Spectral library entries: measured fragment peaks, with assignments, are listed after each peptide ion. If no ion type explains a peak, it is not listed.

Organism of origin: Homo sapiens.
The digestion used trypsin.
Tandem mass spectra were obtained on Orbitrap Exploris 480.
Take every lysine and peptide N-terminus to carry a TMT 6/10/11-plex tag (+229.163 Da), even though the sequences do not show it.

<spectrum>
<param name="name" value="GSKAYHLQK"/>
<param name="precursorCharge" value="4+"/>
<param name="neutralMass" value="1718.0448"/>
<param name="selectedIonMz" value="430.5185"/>
<msms>
  <ion mz="1102.639" intensity="1883" label="b6"/>
  <ion mz="1074.644" intensity="3480" label="a6"/>
  <ion mz="965.582" intensity="8802" label="b5"/>
  <ion mz="937.583" intensity="10000" label="a5"/>
  <ion mz="802.518" intensity="6438" label="b4"/>
  <ion mz="774.522" intensity="3724" label="a4"/>
  <ion mz="754.477" intensity="245" label="y4"/>
  <ion mz="731.480" intensity="2171" label="b3"/>
  <ion mz="703.484" intensity="831" label="a3"/>
  <ion mz="617.418" intensity="1487" label="y3"/>
  <ion mz="504.333" intensity="3377" label="y2"/>
  <ion mz="487.306" intensity="1506" label="y2-NH3"/>
  <ion mz="486.323" intensity="229" label="y2-H2O"/>
  <ion mz="445.299" intensity="350" label="SK internal"/>
  <ion mz="376.275" intensity="2579" label="y1"/>
  <ion mz="374.223" intensity="177" label="b2"/>
  <ion mz="251.150" intensity="207" label="HL internal"/>
  <ion mz="230.170" intensity="3171" label="whole tag"/>
  <ion mz="136.075" intensity="1542" label="immonium Y"/>
</msms>
</spectrum>
ID confidence: 99%

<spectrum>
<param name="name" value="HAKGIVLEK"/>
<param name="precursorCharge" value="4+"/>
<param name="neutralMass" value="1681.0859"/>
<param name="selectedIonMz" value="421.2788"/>
<msms>
  <ion mz="1064.698" intensity="1024" label="b6"/>
  <ion mz="1036.702" intensity="986" label="a6"/>
  <ion mz="965.628" intensity="3934" label="b5"/>
  <ion mz="937.634" intensity="9577" label="a5"/>
  <ion mz="852.544" intensity="10000" label="b4"/>
  <ion mz="824.550" intensity="1185" label="a4"/>
  <ion mz="795.523" intensity="4303" label="b3"/>
  <ion mz="767.529" intensity="1319" label="a3"/>
  <ion mz="717.470" intensity="325" label="y4"/>
  <ion mz="618.402" intensity="2019" label="y3"/>
  <ion mz="505.318" intensity="3346" label="y2"/>
  <ion mz="487.308" intensity="1100" label="y2-H2O"/>
  <ion mz="438.267" intensity="387" label="b2"/>
  <ion mz="376.275" intensity="3392" label="y1"/>
  <ion mz="367.229" intensity="3509" label="b1"/>
  <ion mz="339.233" intensity="1308" label="a1"/>
  <ion mz="230.170" intensity="6876" label="whole tag"/>
</msms>
</spectrum>
ID confidence: 99%

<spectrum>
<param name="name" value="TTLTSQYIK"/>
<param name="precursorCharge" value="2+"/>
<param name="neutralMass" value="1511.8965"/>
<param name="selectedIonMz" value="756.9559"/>
<msms>
  <ion mz="1512.902" intensity="1538" label="parent"/>
  <ion mz="1137.635" intensity="607" label="b8"/>
  <ion mz="1081.642" intensity="566" label="y7"/>
  <ion mz="1024.550" intensity="1954" label="b7"/>
  <ion mz="996.559" intensity="1097" label="a7"/>
  <ion mz="968.563" intensity="1213" label="y6"/>
  <ion mz="867.512" intensity="1437" label="y5"/>
  <ion mz="861.486" intensity="3276" label="b6"/>
  <ion mz="843.473" intensity="1339" label="b6-H2O"/>
  <ion mz="833.491" intensity="1320" label="a6"/>
  <ion mz="780.483" intensity="602" label="y4"/>
  <ion mz="733.430" intensity="1629" label="b5"/>
  <ion mz="715.417" intensity="843" label="b5-H2O"/>
  <ion mz="652.423" intensity="2043" label="y3"/>
  <ion mz="646.397" intensity="1981" label="b4"/>
  <ion mz="628.385" intensity="520" label="b4-H2O"/>
  <ion mz="545.350" intensity="2449" label="b3"/>
  <ion mz="517.354" intensity="1341" label="a3"/>
  <ion mz="489.360" intensity="1951" label="y2"/>
  <ion mz="432.265" intensity="3164" label="b2"/>
  <ion mz="414.255" intensity="613" label="b2-H2O"/>
  <ion mz="404.270" intensity="914" label="a2"/>
  <ion mz="376.275" intensity="4383" label="y1"/>
  <ion mz="331.217" intensity="2513" label="b1"/>
  <ion mz="303.223" intensity="1300" label="a1"/>
  <ion mz="230.170" intensity="10000" label="whole tag"/>
  <ion mz="136.075" intensity="1251" label="immonium Y"/>
</msms>
</spectrum>
ID confidence: 99%

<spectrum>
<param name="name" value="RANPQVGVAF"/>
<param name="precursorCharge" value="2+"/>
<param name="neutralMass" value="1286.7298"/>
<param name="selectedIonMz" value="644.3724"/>
<msms>
  <ion mz="952.552" intensity="2868" label="b7"/>
  <ion mz="935.527" intensity="1334" label="b7-NH3"/>
  <ion mz="924.555" intensity="2157" label="a7"/>
  <ion mz="895.529" intensity="416" label="b6"/>
  <ion mz="878.500" intensity="299" label="b6-NH3"/>
  <ion mz="867.535" intensity="4062" label="a6"/>
  <ion mz="796.461" intensity="10000" label="b5"/>
  <ion mz="779.435" intensity="1247" label="b5-NH3"/>
  <ion mz="768.466" intensity="9326" label="a5"/>
  <ion mz="668.398" intensity="2380" label="b4"/>
  <ion mz="651.376" intensity="761" label="b4-NH3"/>
  <ion mz="571.350" intensity="1063" label="b3"/>
  <ion mz="554.324" intensity="2958" label="b3-NH3"/>
  <ion mz="543.356" intensity="406" label="a3"/>
  <ion mz="476.779" intensity="4051" label="b7 2+"/>
  <ion mz="457.306" intensity="404" label="b2"/>
  <ion mz="448.268" intensity="1100" label="b6 2+"/>
  <ion mz="440.282" intensity="432" label="b2-NH3"/>
  <ion mz="439.757" intensity="211" label="b6-NH3 2+"/>
  <ion mz="390.222" intensity="219" label="b5-NH3 2+"/>
  <ion mz="386.272" intensity="431" label="b1"/>
  <ion mz="237.123" intensity="960" label="y2"/>
  <ion mz="230.170" intensity="2061" label="whole tag"/>
  <ion mz="226.118" intensity="684" label="PQ internal"/>
  <ion mz="166.086" intensity="2208" label="y1"/>
  <ion mz="157.097" intensity="574" label="VG internal"/>
  <ion mz="120.079" intensity="1491" label="immonium F"/>
</msms>
</spectrum>
ID confidence: 99%

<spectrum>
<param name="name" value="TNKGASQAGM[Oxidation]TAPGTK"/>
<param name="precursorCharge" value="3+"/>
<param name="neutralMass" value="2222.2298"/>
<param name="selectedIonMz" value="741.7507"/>
<msms>
  <ion mz="1273.727" intensity="5461" label="b9"/>
  <ion mz="1216.700" intensity="2365" label="b8"/>
  <ion mz="1145.662" intensity="4407" label="b7"/>
  <ion mz="1117.674" intensity="4139" label="a7"/>
  <ion mz="1017.606" intensity="591" label="b6"/>
  <ion mz="943.538" intensity="848" label="y8-CH4SO"/>
  <ion mz="930.577" intensity="622" label="b5"/>
  <ion mz="902.580" intensity="545" label="a5"/>
  <ion mz="803.483" intensity="660" label="y6"/>
  <ion mz="710.884" intensity="570" label="b10 2+"/>
  <ion mz="702.434" intensity="3101" label="y5"/>
  <ion mz="631.396" intensity="10000" label="y4"/>
  <ion mz="534.345" intensity="1756" label="y3"/>
  <ion mz="509.307" intensity="1569" label="b6 2+"/>
  <ion mz="477.324" intensity="799" label="y2"/>
  <ion mz="465.793" intensity="627" label="b5 2+"/>
  <ion mz="376.276" intensity="1722" label="y1"/>
  <ion mz="316.201" intensity="534" label="y4 2+"/>
  <ion mz="230.170" intensity="7989" label="whole tag"/>
</msms>
</spectrum>
ID confidence: 99%